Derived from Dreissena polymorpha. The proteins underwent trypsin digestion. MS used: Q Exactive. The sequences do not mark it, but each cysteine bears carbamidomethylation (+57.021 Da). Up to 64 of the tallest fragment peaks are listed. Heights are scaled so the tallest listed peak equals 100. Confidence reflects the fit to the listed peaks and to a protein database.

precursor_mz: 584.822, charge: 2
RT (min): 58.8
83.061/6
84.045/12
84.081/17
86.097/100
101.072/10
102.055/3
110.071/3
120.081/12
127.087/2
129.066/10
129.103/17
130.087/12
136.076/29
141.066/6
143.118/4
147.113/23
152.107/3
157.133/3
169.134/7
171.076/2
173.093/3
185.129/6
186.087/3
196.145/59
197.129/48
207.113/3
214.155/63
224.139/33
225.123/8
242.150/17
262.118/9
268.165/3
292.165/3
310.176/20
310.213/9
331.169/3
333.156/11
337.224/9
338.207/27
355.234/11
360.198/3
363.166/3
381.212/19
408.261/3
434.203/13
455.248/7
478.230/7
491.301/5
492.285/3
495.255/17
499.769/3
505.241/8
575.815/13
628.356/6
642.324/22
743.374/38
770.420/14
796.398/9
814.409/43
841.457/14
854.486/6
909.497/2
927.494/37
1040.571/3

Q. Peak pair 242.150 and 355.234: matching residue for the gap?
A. Delta = 113.084; match: leucine or isoleucine (L/I) (residue mass 113.084).

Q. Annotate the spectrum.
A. {"84.045": "immonium Q-NH3", "84.081": "immonium K-NH3", "86.097": "immonium L/I", "101.072": "a1+", "120.081": "immonium F", "129.103": "y1-H2O+", "130.087": "y1-NH3+", "136.076": "immonium Y", "147.113": "y1+", "157.133": "internal LA-CO", "173.093": "internal AT", "185.129": "internal LA", "186.087": "internal NA", "214.155": "a2+", "224.139": "b2-H2O+", "225.123": "b2-NH3+", "242.150": "b2+", "262.118": "internal FN", "292.165": "y2-H2O+", "310.176": "y2+", "333.156": "internal FNA", "337.224": "b3-H2O+", "338.207": "b3-NH3+", "355.234": "b3+", "363.166": "internal TFN", "381.212": "y3+", "408.261": "b4-H2O+", "434.203": "internal ATFN", "455.248": "y8-H2O++", "478.230": "y4-NH3+", "495.255": "y4+", "575.815": "parent-H2O++", "642.324": "y5+", "743.374": "y6+", "770.420": "b7-H2O+", "796.398": "y7-H2O+", "814.409": "y7+", "841.457": "b8-H2O+", "927.494": "y8+", "1040.571": "y9+"}

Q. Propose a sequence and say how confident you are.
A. QLLATFNAYK, high, 99%

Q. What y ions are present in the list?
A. y1, y2, y3, y4, y5, y6, y7, y8 and y9.

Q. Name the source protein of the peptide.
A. Annexin (DPMN_098065, A0A9D4R6A9), residues 214 to 223.

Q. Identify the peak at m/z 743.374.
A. That peak, m/z 743.374, is y6+: the last 6 residues (TFNAYK), charge 1+.

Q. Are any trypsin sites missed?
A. No, none.